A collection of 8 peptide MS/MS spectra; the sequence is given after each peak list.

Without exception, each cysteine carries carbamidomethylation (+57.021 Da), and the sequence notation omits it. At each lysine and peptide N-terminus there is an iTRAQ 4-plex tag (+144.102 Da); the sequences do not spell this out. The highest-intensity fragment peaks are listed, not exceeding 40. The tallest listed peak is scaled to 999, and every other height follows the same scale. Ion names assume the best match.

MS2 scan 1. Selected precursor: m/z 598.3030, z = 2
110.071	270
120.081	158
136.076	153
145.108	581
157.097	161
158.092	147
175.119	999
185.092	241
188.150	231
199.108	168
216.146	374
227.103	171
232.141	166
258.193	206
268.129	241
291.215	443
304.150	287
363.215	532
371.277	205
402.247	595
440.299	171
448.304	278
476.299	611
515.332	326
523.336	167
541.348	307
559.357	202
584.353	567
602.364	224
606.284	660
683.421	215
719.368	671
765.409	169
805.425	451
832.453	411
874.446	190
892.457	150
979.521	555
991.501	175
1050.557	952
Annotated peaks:
* 304.150 = y3 +PST
* 258.193 = b1 +I
* 371.277 = b2 +L
* 559.357 = b4 +ST
* 805.425 = b6 +MD
* 892.457 = b7 +S
* 440.299 = b3-H2O
* 541.348 = b4-H2O
* 874.446 = b7-H2O
* 145.108 = tag ion
Peptide: ILSTMDSPST
Probability: 0.99
PTMs: only the fixed ones; Calculated mass: 1194.5924 Da; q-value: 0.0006

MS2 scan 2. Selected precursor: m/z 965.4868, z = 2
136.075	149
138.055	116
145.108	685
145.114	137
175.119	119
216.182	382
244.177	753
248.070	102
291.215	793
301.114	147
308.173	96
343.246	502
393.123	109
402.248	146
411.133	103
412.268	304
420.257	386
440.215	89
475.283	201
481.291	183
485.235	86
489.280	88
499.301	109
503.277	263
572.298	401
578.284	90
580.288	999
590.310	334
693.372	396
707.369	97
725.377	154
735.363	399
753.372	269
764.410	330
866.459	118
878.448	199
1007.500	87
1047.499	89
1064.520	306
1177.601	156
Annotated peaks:
* 291.215 = y1 +K
* 420.257 = y2 +E
* 580.288 = y3 +C
* 693.372 = y4 +L
* 764.410 = y5 +A
* 878.448 = y6 +N
* 1007.500 = y7 +E
* 1064.520 = y8 +G
* 1177.601 = y9 +L
* 244.177 = b1 +V
* 343.246 = b2 +V
* 503.277 = b3 +C
* 590.310 = b4 +S
* 753.372 = b5 +Y
* 866.459 = b6 +L
* 402.248 = y2-H2O
* 1047.499 = y8-NH3
* 572.298 = b4-H2O
* 735.363 = b5-H2O
* 216.182 = a1
* 475.283 = a3
* 725.377 = a5
* 248.070 = internal CS
* 301.114 = internal GEN
* 393.123 = internal CSY-H2O
* 411.133 = internal CSY
* 136.075 = immonium Y
* 145.108 = tag ion
Peptide: VVCSYLGENALCEK
Probability: 0.99
PTMs: only the fixed ones; Calculated mass: 1928.9580 Da; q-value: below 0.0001

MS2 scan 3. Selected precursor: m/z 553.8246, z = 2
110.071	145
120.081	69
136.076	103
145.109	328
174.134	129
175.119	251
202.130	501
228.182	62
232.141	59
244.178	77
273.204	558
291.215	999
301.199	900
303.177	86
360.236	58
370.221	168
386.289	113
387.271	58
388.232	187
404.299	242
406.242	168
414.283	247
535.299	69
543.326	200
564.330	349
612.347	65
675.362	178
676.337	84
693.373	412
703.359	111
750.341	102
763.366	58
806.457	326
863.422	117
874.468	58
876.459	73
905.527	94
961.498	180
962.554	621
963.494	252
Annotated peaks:
* 291.215 = y1 +K
* 404.299 = y2 +L
* 564.330 = y3 +C
* 693.373 = y4 +E
* 806.457 = y5 +I
* 905.527 = y6 +V
* 202.130 = b1 +G
* 301.199 = b2 +V
* 414.283 = b3 +I
* 543.326 = b4 +E
* 703.359 = b5 +C
* 387.271 = y2-NH3
* 675.362 = y4-H2O
* 174.134 = a1
* 273.204 = a2
* 386.289 = a3
* 145.109 = tag ion
Peptide: GVIECLK
Probability: 0.99
PTMs: only the fixed ones; Calculated mass: 1105.6409 Da; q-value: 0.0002

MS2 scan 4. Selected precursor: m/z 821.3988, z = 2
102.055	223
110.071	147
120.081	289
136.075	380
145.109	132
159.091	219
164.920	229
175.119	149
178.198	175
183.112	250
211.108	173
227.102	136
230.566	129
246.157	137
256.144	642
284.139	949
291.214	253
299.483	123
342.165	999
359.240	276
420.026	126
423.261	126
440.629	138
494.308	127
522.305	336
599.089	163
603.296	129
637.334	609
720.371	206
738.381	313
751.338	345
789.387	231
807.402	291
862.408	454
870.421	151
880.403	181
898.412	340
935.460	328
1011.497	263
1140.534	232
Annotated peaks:
* 246.157 = b1 +T
* 359.240 = b2 +L
* 522.305 = b3 +Y
* 637.334 = b4 +D
* 738.381 = b5 +T
* 898.412 = b6 +C
* 1011.497 = b7 +I
* 1140.534 = b8 +E
* 720.371 = b5-H2O
* 880.403 = b6-H2O
* 494.308 = a3
* 870.421 = a6
* 102.055 = immonium E
* 136.075 = immonium Y
* 159.091 = immonium W
* 145.109 = tag ion
Peptide: TLYDTCIEPWLS
Probability: 0.99
PTMs: only the fixed ones; Calculated mass: 1640.7878 Da; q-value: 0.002

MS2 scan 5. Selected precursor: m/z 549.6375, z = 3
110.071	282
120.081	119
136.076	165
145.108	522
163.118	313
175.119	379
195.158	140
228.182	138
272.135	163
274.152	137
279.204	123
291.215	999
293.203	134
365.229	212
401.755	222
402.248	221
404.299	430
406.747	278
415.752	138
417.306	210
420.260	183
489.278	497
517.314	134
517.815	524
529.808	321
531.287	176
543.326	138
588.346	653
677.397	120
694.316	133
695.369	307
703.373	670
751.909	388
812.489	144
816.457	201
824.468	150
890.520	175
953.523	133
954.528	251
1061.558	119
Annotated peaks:
* 291.215 = y1 +K
* 420.260 = y2 +E
* 695.369 = y9++
* 402.248 = y2-H2O
* 531.287 = y3-H2O
* 120.081 = immonium F
* 136.076 = immonium Y
* 145.108 = tag ion
Peptide: IGNSYFKEEK
Probability: 0.90
PTMs: only the fixed ones; Calculated mass: 1645.9041 Da; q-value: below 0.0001

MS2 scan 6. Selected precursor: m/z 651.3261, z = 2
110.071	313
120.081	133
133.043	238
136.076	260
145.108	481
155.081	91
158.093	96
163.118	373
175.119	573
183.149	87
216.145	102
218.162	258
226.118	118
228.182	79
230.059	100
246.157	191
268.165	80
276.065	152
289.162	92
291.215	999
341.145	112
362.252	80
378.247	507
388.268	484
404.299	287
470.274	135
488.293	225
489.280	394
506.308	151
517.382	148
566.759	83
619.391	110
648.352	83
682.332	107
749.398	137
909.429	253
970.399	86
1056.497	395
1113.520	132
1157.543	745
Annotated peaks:
* 175.119 = y1 +R
* 648.352 = y5
* 749.398 = y6 +T
* 909.429 = y7 +C
* 1056.497 = y8 +F
* 246.157 = b1 +T
* 158.093 = y1-NH3
* 218.162 = a1
* 120.081 = immonium F
* 133.043 = immonium C(cam)
* 145.108 = tag ion
Peptide: TFCTSCLIR
Probability: 0.99
PTMs: only the fixed ones; Calculated mass: 1300.6390 Da; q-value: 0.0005

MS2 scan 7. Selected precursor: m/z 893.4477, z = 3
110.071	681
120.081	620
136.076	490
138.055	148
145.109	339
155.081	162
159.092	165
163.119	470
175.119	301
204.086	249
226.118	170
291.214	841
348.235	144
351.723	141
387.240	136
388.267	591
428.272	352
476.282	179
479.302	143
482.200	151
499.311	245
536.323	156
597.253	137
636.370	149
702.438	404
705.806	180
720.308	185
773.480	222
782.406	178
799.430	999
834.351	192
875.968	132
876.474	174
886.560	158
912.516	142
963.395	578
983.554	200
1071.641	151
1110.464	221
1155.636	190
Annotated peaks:
* 175.119 = y1 +R
* 476.282 = y4 +SLT
* 799.430 = y7 +PPE
* 912.516 = y8 +I
* 983.554 = y9 +A
* 1155.636 = y11 +TA
* 720.308 = b5
* 834.351 = b6 +N
* 963.395 = b7 +E
* 1110.464 = b8 +F
* 782.406 = y7-NH3
* 120.081 = immonium F
* 145.109 = tag ion
Peptide: VNCSDNEFTQALTAAIPPESLTR
Probability: 0.90
PTMs: only the fixed ones; Calculated mass: 2677.3139 Da; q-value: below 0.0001

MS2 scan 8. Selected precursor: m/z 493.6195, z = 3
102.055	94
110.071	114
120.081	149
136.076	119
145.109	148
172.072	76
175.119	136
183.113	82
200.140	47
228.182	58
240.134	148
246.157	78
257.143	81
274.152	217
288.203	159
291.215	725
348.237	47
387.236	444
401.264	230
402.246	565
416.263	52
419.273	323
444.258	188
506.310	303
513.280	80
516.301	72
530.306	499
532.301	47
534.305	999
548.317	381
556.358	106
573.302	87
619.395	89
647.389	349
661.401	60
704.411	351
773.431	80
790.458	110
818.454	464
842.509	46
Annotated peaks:
* 291.215 = y1 +K
* 419.273 = y2 +Q
* 548.317 = y3 +E
* 661.401 = y4 +I
* 274.152 = b1 +E
* 387.236 = b2 +L
* 534.305 = b3 +F
* 647.389 = b4 +L
* 704.411 = b5 +G
* 818.454 = b6 +N
* 401.264 = y2-H2O
* 402.246 = y2-NH3
* 530.306 = y3-H2O
* 246.157 = a1
* 506.310 = a3
* 619.395 = a4
* 790.458 = a6
* 172.072 = internal GN
* 102.055 = immonium E
* 120.081 = immonium F
* 145.109 = tag ion
Peptide: ELFLGNIEQK
Probability: 0.99
PTMs: only the fixed ones; Calculated mass: 1477.8384 Da; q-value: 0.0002

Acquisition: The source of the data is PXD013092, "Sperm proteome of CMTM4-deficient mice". Derived from Mus musculus. Recorded for this sample: material: sperm; itraq mix: Cmtm4 knockout and wild type. Cleavage enzyme: trypsin. The data come from Q Exactive.